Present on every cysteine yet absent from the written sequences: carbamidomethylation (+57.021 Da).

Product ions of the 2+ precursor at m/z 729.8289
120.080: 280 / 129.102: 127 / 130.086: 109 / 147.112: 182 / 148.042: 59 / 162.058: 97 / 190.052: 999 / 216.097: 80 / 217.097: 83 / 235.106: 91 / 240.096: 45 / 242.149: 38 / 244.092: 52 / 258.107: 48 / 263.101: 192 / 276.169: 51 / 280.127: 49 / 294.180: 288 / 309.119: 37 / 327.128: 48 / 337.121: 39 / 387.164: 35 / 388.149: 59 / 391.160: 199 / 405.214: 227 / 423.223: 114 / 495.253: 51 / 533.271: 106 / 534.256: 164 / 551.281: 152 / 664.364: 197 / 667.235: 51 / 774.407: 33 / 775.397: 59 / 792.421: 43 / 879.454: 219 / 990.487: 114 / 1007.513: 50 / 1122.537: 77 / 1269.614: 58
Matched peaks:
mz,ion
147.112,y1 +K
294.180,y2 +F
423.223,y3 +E
551.281,y4 +Q
664.364,y5 +I
792.421,y6 +Q
879.454,y7 +S
1007.513,y8 +Q
1122.537,y9 +D
1269.614,y10 +F
190.052,b1 +(+42.01)-M(+15.99)
337.121,b2 +F
667.235,b5 +DQS
129.102,y1-18
130.086,y1-17
276.169,y2-18
405.214,y3-18
533.271,y4-18
534.256,y4-17
774.407,y6-18
775.397,y6-17
990.487,y8-17
495.253,y8-18(2+)
388.149,b3-64
162.058,a1
216.097,internal QS
235.106,internal FD-28
240.096,internal QE-18
242.149,internal QI
244.092,internal DQ
258.107,internal QE
263.101,internal FD
391.160,internal FDQ
120.080,Imm-F
Proposed peptide: (+42.01)-M(+15.99)FDQSQIQEFK, 99%
Elemental formula: C64H95N15O22S | Calculated mass: 1457.6497 Da | Mass error: -4.4 ppm | Backbone bonds with an ion: 10 of 10

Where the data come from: Sample from Homo sapiens. Fragmentation was carried out by HCD.